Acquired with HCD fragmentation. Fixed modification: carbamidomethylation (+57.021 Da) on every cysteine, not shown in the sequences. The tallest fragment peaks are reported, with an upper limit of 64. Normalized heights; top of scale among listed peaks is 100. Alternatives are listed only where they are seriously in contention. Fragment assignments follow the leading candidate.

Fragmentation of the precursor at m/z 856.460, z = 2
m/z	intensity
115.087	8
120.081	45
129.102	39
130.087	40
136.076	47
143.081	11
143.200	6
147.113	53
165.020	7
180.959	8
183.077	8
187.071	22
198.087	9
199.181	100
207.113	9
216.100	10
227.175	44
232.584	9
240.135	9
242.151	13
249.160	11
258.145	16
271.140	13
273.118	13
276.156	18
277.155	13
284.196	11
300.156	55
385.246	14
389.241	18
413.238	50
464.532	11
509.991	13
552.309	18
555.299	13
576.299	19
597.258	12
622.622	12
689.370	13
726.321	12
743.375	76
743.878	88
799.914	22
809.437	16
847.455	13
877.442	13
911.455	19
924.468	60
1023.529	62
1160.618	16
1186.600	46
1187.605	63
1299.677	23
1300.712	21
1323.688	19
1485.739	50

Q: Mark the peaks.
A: 129.102 = y1-18 | 130.087 = y1-17 | 136.076 = Imm-Y | 147.113 = y1 | 187.071 = internal-GE | 199.181 = a2 | 227.175 = b2 | 249.160 = internal-LY-28 | 258.145 = y2-18 | 276.156 = y2 | 277.155 = internal-LY | 284.196 = b3 | 300.156 = internal-LGE | 385.246 = a4 | 389.241 = y3 | 413.238 = b4 | 552.309 = y4 | 743.375 = y12^2 | 743.878 = y12^2 13C | 799.914 = y13^2 | 809.437 = y6 | 847.455 = p-18^2 | 924.468 = y7 | 1023.529 = y8 | 1160.618 = b10 | 1186.600 = y9 | 1187.605 = y9 13C | 1299.677 = y10 | 1323.688 = b11 | 1485.739 = y12

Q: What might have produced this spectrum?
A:
1. LLGELYVDKEYLEK (near certain, 99%)

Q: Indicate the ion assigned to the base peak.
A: m/z 199.181 is labelled a2, which refers to the first 2 residues (LL), charge 1+, minus CO.

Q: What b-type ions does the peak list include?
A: b2, b3, b4, b10 and b11.

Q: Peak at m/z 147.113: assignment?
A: It is y1 at m/z 147.113: the last residue (K), charge 1+.